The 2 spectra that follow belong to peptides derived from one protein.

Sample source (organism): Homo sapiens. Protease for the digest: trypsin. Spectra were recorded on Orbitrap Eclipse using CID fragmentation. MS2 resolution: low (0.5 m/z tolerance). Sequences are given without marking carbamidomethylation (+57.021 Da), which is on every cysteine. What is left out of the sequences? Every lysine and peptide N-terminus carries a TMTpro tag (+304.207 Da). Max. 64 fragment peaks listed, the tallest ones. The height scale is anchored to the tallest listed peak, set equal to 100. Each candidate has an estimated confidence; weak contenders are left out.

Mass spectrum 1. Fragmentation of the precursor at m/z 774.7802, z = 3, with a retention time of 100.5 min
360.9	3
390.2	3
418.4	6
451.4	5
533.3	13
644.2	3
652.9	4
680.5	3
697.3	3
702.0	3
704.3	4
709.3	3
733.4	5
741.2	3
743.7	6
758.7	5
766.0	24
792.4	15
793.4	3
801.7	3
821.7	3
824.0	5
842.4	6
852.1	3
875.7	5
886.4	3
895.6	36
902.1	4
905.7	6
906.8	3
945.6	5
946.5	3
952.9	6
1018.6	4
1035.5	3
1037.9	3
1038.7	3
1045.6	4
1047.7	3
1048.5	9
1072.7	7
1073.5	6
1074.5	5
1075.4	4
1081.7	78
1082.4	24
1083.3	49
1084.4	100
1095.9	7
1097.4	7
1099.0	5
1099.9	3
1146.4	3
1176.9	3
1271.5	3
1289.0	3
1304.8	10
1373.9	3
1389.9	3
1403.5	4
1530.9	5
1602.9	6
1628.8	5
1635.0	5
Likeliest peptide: LDSGDLLQQAQEIRK
Probability correct: 99%
Fragment annotation: y(1) at 451.4; y(3)^2 at 360.9; y(6) at 1048.5; y(7) at 1176.9; y(8) at 1304.8; y(8)^2 at 652.9; y(10) at 1530.9; y(10)^2 at 766.0; y(12)^2 at 852.1; y(13)^2 at 895.6; b(1) at 418.4; b(2) at 533.3; b(5) at 792.4; b(6) at 905.7; b(7) at 1018.6; b(12) at 1602.9; b(5) M+1 at 793.4; b(6) M+1 at 906.8

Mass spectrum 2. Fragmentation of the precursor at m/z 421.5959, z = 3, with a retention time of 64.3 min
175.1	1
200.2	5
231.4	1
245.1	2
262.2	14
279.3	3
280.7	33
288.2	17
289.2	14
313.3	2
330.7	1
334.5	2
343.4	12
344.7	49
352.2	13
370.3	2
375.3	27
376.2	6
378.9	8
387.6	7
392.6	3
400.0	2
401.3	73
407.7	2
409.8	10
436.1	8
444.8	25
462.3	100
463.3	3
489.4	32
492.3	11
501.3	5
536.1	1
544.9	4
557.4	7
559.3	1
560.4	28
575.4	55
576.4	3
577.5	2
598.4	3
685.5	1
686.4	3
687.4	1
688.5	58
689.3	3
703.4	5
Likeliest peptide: ALAQLSLSR
Probability correct: 99%
Fragment annotation: y(2) at 262.2; y(3) at 375.3; y(4) at 462.3; y(5) at 575.4; y(5)^2 at 288.2; y(6) at 703.4; y(6)^2 at 352.2; y(7)^2 at 387.6; b(2) at 489.4; b(3) at 560.4; b(3)^2 at 280.7; b(4) at 688.5; b(4)^2 at 344.7; b(5)^2 at 401.3; b(7)^2 at 501.3; b(8)^2 at 544.9; y(5)-H2O at 557.4; y(5)-H2O^2 at 279.3; y(6)-NH3 at 686.4; y(6)-H2O^2 at 343.4; y(7)-H2O^2 at 378.9; b(7)-H2O^2 at 492.3; b(6)-H2O^2 or y(8)-NH3^2 at 436.1; b(6)^2 or y(8)^2 at 444.8; y(4) M+1 at 463.3; y(5) M+1 at 576.4; y(6)-NH3 M+1 at 687.4; b(4) M+1 at 689.3

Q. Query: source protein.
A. Nicotinate phosphoribosyltransferase (NAPRT, Q6XQN6).

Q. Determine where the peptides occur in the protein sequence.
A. LDSGDLLQQAQEIRK (319-333), ALAQLSLSR (495-503).

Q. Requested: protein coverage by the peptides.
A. Of 538 residues, they cover 24 (4%).